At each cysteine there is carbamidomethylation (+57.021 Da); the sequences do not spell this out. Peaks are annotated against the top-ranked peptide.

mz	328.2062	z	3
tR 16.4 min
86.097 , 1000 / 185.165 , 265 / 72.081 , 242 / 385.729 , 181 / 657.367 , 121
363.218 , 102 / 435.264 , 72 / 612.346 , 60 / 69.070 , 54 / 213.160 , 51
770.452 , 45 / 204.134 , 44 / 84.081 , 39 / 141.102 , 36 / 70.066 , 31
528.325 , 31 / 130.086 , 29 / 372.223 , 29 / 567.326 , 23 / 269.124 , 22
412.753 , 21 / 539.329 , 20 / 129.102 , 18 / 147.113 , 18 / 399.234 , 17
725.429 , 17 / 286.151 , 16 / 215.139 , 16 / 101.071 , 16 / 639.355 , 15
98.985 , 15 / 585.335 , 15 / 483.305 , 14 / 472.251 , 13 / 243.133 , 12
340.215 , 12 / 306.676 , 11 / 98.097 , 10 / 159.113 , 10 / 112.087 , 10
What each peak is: none
Sequence: unknown

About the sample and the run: Experimental condition: method: data-dependent acquisition. Proteolytic enzyme: trypsin. These are HCD spectra.